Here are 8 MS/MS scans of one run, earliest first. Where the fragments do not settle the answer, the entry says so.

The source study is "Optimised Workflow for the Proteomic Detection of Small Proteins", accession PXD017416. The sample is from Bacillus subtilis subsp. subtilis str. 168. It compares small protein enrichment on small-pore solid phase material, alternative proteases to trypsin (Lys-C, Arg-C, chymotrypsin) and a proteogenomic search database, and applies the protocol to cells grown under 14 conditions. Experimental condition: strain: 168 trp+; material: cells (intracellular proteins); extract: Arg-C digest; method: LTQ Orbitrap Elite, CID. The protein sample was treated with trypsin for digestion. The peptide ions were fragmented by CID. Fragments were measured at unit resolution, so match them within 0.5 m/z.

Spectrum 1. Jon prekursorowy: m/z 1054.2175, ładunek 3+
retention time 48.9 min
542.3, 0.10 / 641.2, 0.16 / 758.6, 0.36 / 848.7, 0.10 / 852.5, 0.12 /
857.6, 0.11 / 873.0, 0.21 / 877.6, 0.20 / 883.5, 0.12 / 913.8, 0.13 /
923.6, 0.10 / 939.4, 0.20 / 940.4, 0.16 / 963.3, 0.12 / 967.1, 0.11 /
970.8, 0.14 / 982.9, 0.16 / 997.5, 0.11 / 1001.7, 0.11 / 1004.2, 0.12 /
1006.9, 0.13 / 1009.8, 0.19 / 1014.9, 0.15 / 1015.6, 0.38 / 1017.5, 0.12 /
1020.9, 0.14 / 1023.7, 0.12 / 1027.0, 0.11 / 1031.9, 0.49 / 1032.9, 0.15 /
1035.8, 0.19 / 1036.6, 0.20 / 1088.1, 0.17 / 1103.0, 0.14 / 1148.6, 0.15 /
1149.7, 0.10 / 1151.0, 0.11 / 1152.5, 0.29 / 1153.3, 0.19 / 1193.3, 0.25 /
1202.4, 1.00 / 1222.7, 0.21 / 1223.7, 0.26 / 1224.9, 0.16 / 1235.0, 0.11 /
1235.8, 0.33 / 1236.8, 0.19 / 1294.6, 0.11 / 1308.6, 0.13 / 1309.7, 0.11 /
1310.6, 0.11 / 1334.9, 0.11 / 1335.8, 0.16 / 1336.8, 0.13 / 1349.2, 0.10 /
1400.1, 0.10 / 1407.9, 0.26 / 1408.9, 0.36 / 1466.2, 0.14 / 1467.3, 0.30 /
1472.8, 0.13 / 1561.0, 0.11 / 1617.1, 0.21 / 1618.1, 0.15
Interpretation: VKSNLTLEAIAKAEN(deam)LEVSDEEVDAELTK picked at isotope +1
Estimated probability: 0.70
Explained peaks: y22^2 (1202.4), y11 (1235.8), b22^2 (1193.3), y11 M+1 (1236.8), b25^2 (1335.8), y10 (1148.6), y20^2 (1103.0), b19^2 (1006.9), b17^2 (913.8), b18^2 (963.3), y10 M+1 (1149.7), b5 (542.3), b26^2 (1400.1)

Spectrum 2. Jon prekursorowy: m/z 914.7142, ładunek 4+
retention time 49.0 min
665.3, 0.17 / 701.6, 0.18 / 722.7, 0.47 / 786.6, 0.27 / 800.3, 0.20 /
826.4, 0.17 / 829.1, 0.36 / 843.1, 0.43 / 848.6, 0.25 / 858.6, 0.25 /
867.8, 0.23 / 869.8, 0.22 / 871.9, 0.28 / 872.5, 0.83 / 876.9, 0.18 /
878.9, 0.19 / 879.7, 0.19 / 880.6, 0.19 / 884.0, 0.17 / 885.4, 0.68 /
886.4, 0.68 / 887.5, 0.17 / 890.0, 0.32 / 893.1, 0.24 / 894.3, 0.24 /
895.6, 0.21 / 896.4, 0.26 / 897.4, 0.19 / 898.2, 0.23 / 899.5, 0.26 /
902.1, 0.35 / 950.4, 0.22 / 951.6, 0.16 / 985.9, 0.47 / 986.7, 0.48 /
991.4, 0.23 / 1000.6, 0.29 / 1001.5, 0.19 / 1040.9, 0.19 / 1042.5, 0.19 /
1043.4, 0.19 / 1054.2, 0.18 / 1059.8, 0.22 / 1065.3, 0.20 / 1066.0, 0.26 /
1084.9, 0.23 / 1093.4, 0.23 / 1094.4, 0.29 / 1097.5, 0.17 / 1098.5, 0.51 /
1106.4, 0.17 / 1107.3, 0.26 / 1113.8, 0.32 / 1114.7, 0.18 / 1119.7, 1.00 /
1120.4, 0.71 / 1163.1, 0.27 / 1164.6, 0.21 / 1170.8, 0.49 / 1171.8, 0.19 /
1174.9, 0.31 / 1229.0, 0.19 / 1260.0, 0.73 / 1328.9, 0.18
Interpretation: VAKYNQLLRIEDQLAETAQYHGIN(deam)SFYNLNK picked at isotope +1
Estimated probability: 0.30
Other candidates: VAKYNQ(deam)LLRIEDQLAETAQYHGIN(deam)SFYNLNK (confidence 0.10); VAKYN(deam)QLLRIEDQLAETAQYHGIN(deam)SFYNLNK (confidence 0.10); VAKYNQLLRIEDQ(deam)LAETAQYHGIN(deam)SFYNLNK (confidence 0.05)
Explained peaks (first sequence): y28^3 (1119.7), y7 (885.4), y10 (1170.8), y17^2 (985.9), b12^2 (722.7), b14^2 (843.1), y9 (1113.8), b20^2 (1174.9), y8 (1000.6), b13^2 (786.6), b19^2 (1093.4), y10 M+1 (1171.8), y21^2 (1229.0), y8 M+1 (1001.5), b15^2 (878.9), y9 M+1 (1114.7), b11 (1328.9), b11^2 (665.3)

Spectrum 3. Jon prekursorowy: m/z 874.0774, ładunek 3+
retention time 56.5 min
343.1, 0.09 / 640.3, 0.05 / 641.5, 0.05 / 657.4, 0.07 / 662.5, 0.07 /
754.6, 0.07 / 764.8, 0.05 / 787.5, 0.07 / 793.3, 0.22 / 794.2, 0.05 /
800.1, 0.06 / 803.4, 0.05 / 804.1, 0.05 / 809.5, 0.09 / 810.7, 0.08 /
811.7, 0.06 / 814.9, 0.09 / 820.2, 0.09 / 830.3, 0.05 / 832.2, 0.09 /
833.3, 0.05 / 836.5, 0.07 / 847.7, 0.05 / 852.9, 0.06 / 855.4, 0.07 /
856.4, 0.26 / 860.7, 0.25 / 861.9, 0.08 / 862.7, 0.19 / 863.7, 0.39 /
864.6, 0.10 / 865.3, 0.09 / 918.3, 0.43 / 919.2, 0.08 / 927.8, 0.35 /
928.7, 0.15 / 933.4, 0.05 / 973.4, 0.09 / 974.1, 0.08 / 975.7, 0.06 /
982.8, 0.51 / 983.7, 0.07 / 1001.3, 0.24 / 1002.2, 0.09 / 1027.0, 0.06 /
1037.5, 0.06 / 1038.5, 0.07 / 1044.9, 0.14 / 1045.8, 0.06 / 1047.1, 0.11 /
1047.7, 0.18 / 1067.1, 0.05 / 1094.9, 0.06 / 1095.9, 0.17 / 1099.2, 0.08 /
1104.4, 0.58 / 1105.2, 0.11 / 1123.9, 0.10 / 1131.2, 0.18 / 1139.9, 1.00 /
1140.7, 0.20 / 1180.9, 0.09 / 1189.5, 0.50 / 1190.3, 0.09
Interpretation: NEVANEENN(deam)QDALQKLFSDIATR
Estimated probability: 0.30
Other candidates: NEVANEEN(deam)NQDALQKLFSDIATR (confidence 0.25); NEVANEENNQDALQ(deam)KLFSDIATR (confidence 0.15); NEVANEENNQ(deam)DALQKLFSDIATR (confidence 0.15)
Positional isomers that this scan does not fully resolve.
Explained peaks (first sequence): y20^2 (1139.9), y19^2 (1104.4), y17^2 (982.8), y21^2 (1189.5), y16^2 (918.3), y21^3 (793.3), y18^2 (1047.1), y7 (809.5), b3 (343.1), b6 (657.4), y6 (662.5), b6-NH3 (640.3), y14^2 (803.4)

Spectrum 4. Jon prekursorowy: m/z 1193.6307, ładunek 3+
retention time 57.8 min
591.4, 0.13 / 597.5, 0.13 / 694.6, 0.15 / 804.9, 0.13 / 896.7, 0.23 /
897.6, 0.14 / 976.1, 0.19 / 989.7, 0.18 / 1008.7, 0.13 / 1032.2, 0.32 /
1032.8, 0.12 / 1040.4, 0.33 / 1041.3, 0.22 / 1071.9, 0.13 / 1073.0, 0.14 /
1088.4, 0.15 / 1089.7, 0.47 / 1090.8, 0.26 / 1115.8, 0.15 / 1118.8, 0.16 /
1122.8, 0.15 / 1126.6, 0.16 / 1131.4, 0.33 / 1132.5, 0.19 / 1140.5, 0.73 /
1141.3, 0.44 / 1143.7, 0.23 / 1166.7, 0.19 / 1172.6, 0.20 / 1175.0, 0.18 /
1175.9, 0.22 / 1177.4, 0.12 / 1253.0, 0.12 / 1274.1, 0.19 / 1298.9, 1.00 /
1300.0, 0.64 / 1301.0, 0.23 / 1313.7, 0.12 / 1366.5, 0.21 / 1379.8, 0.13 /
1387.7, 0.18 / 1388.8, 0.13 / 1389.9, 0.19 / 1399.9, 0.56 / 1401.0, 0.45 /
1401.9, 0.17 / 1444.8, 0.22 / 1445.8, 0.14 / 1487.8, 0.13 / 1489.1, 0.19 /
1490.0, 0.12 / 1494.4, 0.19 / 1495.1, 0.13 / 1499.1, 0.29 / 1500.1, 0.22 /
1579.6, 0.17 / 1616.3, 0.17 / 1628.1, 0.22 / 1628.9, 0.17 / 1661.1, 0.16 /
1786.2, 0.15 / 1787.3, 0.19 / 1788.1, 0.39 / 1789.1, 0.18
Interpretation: KEYAVVNLDKLN(deam)GFAEGTEVTPELLLETGVISK picked at isotope +1
Estimated probability: 0.85
Explained peaks: y12 (1298.9), b21^2 (1140.5), y12 M+1 (1300.0), y13 (1399.9), y13 M+1 (1401.0), b19^2 (1040.4), y14 (1499.1), b10-NH3 (1143.7), y27^2 (1444.8), y14 M+1 (1500.1), y15 (1628.1), y24^2 or b11 (1274.1), y28^2 (1494.4), y17 M+1 (1787.3), b18^2 (976.1), y30^2 (1579.6), y15 M+1 (1628.9), y31^2 (1661.1), y17 (1786.2), y10 (1073.0), b5 (591.4), b27^2 (1487.8), b9 (1032.8)

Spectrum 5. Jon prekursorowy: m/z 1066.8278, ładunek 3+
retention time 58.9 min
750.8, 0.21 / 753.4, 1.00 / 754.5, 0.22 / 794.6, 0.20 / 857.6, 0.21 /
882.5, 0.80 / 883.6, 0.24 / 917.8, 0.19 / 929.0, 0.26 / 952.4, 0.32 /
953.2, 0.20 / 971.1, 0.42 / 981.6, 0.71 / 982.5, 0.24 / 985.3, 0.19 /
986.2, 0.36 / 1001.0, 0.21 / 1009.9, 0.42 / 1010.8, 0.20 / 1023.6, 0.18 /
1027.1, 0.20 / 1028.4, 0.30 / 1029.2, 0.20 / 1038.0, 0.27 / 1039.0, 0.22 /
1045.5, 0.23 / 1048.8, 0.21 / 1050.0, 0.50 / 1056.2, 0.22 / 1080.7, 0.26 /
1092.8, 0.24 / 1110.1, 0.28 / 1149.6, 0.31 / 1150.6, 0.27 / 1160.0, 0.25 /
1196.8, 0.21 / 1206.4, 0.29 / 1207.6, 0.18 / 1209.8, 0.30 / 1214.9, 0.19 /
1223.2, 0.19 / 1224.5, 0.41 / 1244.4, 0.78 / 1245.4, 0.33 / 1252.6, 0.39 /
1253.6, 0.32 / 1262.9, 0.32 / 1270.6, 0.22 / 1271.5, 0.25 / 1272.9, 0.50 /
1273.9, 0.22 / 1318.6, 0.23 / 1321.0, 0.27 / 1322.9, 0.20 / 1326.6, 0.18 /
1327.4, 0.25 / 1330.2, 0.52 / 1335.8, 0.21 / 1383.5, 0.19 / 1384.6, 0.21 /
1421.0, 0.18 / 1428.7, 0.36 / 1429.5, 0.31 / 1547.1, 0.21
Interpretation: NEVAN(deam)EENNQDALQ(deam)KLFSDIATRYEER
Estimated probability: 0.40
Other candidates: NEVANEEN(deam)NQDALQ(deam)KLFSDIATRYEER (confidence 0.25); NEVANEENNQ(deam)DALQ(deam)KLFSDIATRYEER (confidence 0.10); NEVANEENN(deam)QDALQ(deam)KLFSDIATRYEER (confidence 0.05)
Positional isomers that this scan does not fully resolve.
Explained peaks (first sequence): y16^2 (971.1), b22^2 (1224.5), y24^2 (1428.7), y25^3 (986.2), y19^2 (1149.6), y17^2 (1028.4), y21^2 (1271.5), y18^2 (1092.8), y22^2 (1335.8), b24^2 (1383.5)

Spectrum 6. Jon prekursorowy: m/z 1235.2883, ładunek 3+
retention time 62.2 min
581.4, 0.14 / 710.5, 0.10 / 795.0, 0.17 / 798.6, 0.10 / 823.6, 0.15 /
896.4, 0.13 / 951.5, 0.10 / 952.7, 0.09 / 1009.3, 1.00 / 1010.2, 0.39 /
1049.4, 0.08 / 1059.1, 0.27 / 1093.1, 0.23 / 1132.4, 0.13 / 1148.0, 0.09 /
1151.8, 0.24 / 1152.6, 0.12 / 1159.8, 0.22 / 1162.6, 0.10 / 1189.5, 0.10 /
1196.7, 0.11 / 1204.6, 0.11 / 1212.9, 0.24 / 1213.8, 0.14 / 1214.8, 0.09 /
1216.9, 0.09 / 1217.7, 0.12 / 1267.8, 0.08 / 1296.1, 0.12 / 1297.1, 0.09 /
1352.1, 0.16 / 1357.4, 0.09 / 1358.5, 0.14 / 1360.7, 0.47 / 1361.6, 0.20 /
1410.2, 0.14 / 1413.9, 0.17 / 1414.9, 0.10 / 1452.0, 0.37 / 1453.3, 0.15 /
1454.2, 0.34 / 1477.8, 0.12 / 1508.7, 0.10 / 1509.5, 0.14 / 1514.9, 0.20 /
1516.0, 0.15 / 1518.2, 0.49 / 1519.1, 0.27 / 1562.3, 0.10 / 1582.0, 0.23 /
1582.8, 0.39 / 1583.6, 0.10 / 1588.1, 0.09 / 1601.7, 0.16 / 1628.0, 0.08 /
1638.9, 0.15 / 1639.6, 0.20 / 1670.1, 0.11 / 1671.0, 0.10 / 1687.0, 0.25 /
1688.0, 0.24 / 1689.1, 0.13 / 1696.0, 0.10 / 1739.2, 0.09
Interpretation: no confident match

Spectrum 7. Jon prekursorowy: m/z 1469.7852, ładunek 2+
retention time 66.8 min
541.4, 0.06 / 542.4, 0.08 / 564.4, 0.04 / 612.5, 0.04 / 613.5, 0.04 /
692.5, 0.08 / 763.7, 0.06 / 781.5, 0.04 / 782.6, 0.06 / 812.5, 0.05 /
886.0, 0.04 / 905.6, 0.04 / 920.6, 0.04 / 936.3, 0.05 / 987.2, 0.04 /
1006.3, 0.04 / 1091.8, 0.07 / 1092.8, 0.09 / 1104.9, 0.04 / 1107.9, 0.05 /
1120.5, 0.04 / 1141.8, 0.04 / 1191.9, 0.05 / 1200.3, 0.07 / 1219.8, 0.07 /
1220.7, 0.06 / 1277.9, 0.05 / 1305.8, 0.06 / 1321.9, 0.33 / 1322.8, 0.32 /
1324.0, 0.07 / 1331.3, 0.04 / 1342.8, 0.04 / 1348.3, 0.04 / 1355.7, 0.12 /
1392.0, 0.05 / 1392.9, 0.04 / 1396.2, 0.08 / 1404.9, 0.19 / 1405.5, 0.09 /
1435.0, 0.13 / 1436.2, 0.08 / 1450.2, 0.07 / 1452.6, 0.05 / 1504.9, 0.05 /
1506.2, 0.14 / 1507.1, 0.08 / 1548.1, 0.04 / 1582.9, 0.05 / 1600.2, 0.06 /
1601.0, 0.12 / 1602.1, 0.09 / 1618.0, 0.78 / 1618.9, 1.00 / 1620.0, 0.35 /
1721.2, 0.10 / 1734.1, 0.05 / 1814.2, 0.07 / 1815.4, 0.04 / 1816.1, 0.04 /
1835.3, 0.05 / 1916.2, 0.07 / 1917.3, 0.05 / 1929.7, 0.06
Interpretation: KIGMTQVFAENGDLIPVTVIEAAPNVVL
Estimated probability: 0.90
Explained peaks: b15 (1618.0), y13 (1321.9), y13 M+1 (1322.8), y14 (1435.0), b15-NH3 (1601.0), b15-NH3 M+1 (1602.1), y14 M+1 (1436.2), b17 (1814.2), b11 (1219.8), y5 (541.4), b11 M+1 (1220.7), y11-H2O (1107.9), y8 (812.5), b14 (1504.9), y6 (612.5), y18-H2O (1816.1), b8 (905.6), y15 (1548.1)

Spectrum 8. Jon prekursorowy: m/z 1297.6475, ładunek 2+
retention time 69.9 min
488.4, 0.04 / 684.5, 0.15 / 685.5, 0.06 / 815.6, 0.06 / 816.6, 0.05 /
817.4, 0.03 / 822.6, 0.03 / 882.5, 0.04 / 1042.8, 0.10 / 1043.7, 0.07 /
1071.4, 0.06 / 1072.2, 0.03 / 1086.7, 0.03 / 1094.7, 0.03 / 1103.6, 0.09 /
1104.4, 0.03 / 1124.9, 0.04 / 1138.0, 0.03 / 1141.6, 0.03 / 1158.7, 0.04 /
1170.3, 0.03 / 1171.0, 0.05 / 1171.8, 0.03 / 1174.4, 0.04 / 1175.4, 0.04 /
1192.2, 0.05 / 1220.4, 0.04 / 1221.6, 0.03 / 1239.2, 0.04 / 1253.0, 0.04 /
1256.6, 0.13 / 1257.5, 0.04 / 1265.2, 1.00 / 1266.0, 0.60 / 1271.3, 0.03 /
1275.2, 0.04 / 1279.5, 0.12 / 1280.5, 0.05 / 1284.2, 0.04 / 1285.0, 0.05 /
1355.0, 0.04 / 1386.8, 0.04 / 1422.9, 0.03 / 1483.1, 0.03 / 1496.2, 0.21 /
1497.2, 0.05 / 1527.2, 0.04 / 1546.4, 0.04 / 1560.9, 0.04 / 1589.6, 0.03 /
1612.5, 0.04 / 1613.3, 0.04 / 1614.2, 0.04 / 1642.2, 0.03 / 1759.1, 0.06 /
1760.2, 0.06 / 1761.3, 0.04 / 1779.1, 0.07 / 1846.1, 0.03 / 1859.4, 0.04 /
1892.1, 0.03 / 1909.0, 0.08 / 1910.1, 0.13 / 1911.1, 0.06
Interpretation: TGNDAM(ox)EVFEQALKN(deam)IMPVLEVK picked at isotope +1
Estimated probability: 0.50
Other candidates: TGNDAM(ox)EVFEQ(deam)ALKNIMPVLEVK picked at isotope +1 (confidence 0.30); TGN(deam)DAM(ox)EVFEQALKNIMPVLEVK picked at isotope +1 (confidence 0.05)
Explained peaks (first sequence): y6 (684.5), b17 (1910.1), y19^2 (1103.6), b16 (1779.1), y6 M+1 (685.5), y7 (815.6), b17 M+1 (1911.1), y11 (1285.0), y4 (488.4), b13 (1422.9), b17-H2O (1892.1)